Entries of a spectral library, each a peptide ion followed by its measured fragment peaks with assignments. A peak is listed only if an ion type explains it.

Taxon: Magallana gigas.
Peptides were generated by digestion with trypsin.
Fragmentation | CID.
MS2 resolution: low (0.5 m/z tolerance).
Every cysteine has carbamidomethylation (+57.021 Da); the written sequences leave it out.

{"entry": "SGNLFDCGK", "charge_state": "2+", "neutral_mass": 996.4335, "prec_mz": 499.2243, "x": [231.17, 259.15, 344.25, 355.20, 364.29, 365.40, 372.25, 373.31, 427.35, 479.20, 480.27, 490.57, 519.30, 520.28, 626.28, 627.27, 634.30, 739.37, 740.41, 777.32, 853.51, 854.54], "intensity": [3, 18, 24, 5, 14, 2, 29, 2, 19, 33, 7, 83, 7, 3, 100, 38, 4, 30, 6, 4, 4, 3], "annotation": ["a3", "b3", "a4", "b4-NH3", "y3", "y3+i", "b4", "b4+i", "y7²⁺", "y4", "y4+i", "prec-H2O²⁺", "b5", "b5+i", "y5", "y5+i", "b6", "y6", "y6+i", "b7-NH3", "y7", "y7+i"]}
Match confidence: 99%

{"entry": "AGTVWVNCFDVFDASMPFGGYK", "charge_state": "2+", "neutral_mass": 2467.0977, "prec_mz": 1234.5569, "x": [596.39, 650.39, 668.37, 669.46, 799.43, 886.43, 957.48, 1072.42, 1073.56, 1219.54, 1220.54, 1318.57, 1433.68, 1434.64, 1511.61, 1580.71, 1740.88, 1741.86, 1782.72, 1800.79, 1854.99, 1855.98], "intensity": [12, 14, 91, 17, 24, 16, 32, 46, 18, 100, 19, 20, 35, 23, 13, 16, 23, 12, 26, 20, 48, 38], "annotation": ["b6-H2O", "y6-H2O", "y6", "y6+i", "y7", "y8", "y9", "y10", "y10+i", "y11", "y11+i", "y12", "y13", "y13+i", "b13", "y14", "y15", "y15+i", "b16-H2O", "b16", "y16", "y16+i"]}
Match confidence: 99%

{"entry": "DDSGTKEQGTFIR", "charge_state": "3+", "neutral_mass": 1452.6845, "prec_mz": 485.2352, "x": [231.13, 435.37, 476.15, 569.06, 593.34, 603.33, 612.54], "intensity": [19, 8, 82, 31, 10, 27, 100], "annotation": ["b2", "y3", "b5", "y10²⁺", "y5", "y11-H2O²⁺", "y11²⁺"]}
Match confidence: 99%

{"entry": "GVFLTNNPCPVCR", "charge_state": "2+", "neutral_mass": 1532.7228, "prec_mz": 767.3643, "x": [304.25, 335.21, 518.32, 531.28, 532.26, 689.56, 691.34, 728.36, 729.40, 730.42, 746.45, 747.43, 758.63, 788.38, 789.37, 902.41, 903.39, 986.44, 987.43, 1003.40, 1004.43, 1016.42, 1017.43, 1117.48, 1118.46, 1182.54, 1199.57, 1200.57], "intensity": [5, 17, 6, 52, 13, 22, 9, 11, 37, 12, 23, 9, 45, 100, 37, 25, 13, 14, 7, 16, 10, 20, 11, 17, 11, 6, 10, 8], "annotation": ["b3", "y2", "b5", "y4", "y4+i", "y11²⁺", "y5", "b7-H2O", "b7-NH3", "b7-NH3+i", "b7", "b7+i", "prec-H2O²⁺", "y6", "y6+i", "y7", "y7+i", "b9-NH3", "b9-NH3+i", "b9", "b9+i", "y8", "y8+i", "y9", "y9+i", "b11-NH3", "b11", "b11+i"]}
Match confidence: 90%

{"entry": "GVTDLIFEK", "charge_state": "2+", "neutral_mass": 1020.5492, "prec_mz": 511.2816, "x": [423.28, 433.36, 486.37, 502.31, 536.33, 599.38, 649.43, 764.46, 865.49, 866.45, 875.46], "intensity": [10, 11, 6, 100, 6, 8, 8, 5, 27, 3, 4], "annotation": ["y3", "y7²⁺", "b5", "prec-H2O²⁺", "y4", "b6", "y5", "y6", "y7", "y7+i", "b8"]}
Match confidence: 99%

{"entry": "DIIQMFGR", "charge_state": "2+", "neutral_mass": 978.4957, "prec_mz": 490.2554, "x": [175.13, 201.14, 215.15, 229.16, 232.21, 342.30, 376.36, 379.33, 470.29, 481.04, 510.26, 601.34, 638.37, 639.37, 748.39, 751.45, 752.43], "intensity": [6, 52, 17, 38, 16, 38, 87, 32, 18, 41, 50, 25, 100, 11, 18, 87, 14], "annotation": ["y1", "a2", "y2-NH3", "b2", "y2", "b3", "y6²⁺", "y3", "b4", "prec-H2O²⁺", "y4", "b5", "y5", "y5+i", "b6", "y6", "y6+i"]}
Match confidence: 99%